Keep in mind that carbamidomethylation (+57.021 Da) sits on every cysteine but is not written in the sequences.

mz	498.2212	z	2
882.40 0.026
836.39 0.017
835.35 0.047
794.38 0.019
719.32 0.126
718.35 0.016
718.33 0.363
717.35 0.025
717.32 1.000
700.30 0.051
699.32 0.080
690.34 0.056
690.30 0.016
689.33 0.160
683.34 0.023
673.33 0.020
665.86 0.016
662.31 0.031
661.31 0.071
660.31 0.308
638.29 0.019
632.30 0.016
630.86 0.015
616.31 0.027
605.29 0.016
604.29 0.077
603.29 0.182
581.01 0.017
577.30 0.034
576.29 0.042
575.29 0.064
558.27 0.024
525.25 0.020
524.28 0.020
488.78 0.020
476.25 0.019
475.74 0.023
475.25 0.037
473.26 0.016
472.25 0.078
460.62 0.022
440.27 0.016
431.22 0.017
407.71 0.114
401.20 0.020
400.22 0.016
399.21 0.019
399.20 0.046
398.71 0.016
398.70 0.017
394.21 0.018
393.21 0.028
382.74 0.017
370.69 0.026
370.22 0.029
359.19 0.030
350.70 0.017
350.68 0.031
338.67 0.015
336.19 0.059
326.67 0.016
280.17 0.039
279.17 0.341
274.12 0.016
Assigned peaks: 279.17 y2 +PY | 336.19 y3 +G | 393.21 y4 +G | 524.28 y5 +M | 472.25 b5 | 603.29 b6 +M | 660.31 b7 +G | 717.32 b8 +G | 407.71 b9(2+) +P | 699.32 b8-18 | 575.29 a6 | 689.33 a8 | 473.26 b5+i | 604.29 b6+i | 661.31 b7+i
Assignment: GGSRNMGGPY
How sure: high, 99%
Chemical formula: C40H62N14O14S
Matched intensity: 62%
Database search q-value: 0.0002
Protein's organism: Homo sapiens
Order not shown by the fragments: G1-N5

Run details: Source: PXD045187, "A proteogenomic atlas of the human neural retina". The specimen is from Homo sapiens. Recorded for this sample: material: neural retina; clinical group: healthy (no visual impairment). The proteins had been digested by chymotrypsin. The experiment used timsTOF Pro 2 as its mass spectrometer. Fragment m/z values are accurate only to about 0.5.